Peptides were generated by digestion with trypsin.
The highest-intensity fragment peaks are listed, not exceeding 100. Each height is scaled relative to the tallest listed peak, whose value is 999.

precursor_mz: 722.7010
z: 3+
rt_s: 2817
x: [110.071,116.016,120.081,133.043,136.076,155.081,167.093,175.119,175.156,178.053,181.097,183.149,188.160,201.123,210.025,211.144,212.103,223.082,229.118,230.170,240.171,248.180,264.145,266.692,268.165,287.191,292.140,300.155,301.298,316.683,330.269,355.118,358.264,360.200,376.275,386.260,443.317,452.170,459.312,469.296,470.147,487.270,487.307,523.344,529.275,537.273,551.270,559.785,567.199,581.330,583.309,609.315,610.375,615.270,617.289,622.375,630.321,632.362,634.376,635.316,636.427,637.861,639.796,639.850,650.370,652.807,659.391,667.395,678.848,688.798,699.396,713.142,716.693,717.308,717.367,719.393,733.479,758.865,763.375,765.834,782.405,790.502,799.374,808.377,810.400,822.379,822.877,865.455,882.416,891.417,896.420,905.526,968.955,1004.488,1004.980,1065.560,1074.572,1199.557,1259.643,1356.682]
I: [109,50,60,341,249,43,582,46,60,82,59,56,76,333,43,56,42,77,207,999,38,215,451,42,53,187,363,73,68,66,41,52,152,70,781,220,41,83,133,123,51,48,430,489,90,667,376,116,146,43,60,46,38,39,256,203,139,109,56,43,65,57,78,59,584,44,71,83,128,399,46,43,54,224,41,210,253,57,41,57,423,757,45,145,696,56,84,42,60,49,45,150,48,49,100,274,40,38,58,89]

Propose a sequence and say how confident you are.
(+229.16)-GVTYC(+57.02)PH(+57.02)C(+57.02)DGPLFK(+229.16) (fairly high)

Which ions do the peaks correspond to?
y1 376.28 | y2 523.34 | y3 636.43 | y4 733.48 | y5 790.50 | y6 905.53 | y7 1065.56 | y8 1259.64 | y8²⁺ 630.32 | y9 1356.68 | y9²⁺ 678.85 | y10²⁺ 758.87 | b1 287.19 | b2 386.26 | b3 487.31 | b4 650.37 | b5 810.40 | b7²⁺ 551.27 | b9²⁺ 688.80 | b10²⁺ 717.31 | b11²⁺ 765.83 | b12²⁺ 822.38 | b3-H2O 469.30 | b4-H2O 632.36 | a2 358.26 | a3 459.31 | a4 622.38 | a5 782.41 | precursor-H2O³⁺ 716.69 | internal GP 155.08 | internal PL-CO 183.15 | internal VT 201.12 | internal PL 211.14 | internal PH(+57.02)-CO 264.15 | internal GPL 268.17 | internal PH(+57.02) 292.14 | internal H(+57.02)C(+57.02) 355.12 | internal C(+57.02)PH(+57.02) 452.17 | internal H(+57.02)C(+57.02)D 470.15 | internal PH(+57.02)C(+57.02)D 567.20 | Imm-H 110.07 | Imm-F 120.08 | Imm-C(cam) 133.04 | Imm-Y 136.08 | whole tag 230.17 | b12²⁺ iso1 822.88

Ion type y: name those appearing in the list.
y1, y2, y3, y4, y5, y6, y7, y8, y9 and y10.

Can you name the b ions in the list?
b1, b2, b3, b4, b5, b7, b9, b10, b11 and b12.